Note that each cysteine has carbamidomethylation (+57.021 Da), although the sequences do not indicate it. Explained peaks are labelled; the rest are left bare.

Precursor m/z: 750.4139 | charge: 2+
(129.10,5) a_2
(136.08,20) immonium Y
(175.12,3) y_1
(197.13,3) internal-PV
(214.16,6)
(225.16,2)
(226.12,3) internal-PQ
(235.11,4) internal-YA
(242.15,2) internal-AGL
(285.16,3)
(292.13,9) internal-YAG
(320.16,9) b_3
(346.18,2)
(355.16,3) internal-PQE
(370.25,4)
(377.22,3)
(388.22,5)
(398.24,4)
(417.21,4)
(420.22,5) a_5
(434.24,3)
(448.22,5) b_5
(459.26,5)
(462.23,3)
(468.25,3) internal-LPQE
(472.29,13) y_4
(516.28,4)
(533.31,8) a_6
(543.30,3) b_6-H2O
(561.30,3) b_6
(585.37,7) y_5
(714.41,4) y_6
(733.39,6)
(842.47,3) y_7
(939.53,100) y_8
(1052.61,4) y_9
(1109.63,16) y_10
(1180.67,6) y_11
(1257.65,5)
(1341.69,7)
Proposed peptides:
1. GVYAGLPQELPVTR	99%
Modifications: none
Chemical formula: C68H110N18O20
Calculated monoisotopic mass: 1498.8144 Da
Precursor mass error: -0.8 ppm
Matched intensity: 79%
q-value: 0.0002
Residues the ladder does not order: G1-Y3, P11-T13

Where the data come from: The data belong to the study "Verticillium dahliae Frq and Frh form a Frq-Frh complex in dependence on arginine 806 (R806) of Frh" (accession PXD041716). The biological source of the sample is Verticillium dahliae JR2. The study tests whether the clock proteins Frq and Frh of the plant pathogenic fungus Verticillium dahliae form a complex, and whether this depends on arginine 806 of Frh. GFP pull-downs from strains expressing Frh-GFP or Frh(R806H)-GFP were compared with a wild-type control carrying free GFP, in three biological replicates. The digestion used trypsin. Instrument used: Q Exactive HF. The peak lists were processed by MaxQuant, which moves fragments of known charge to their 1+ m/z.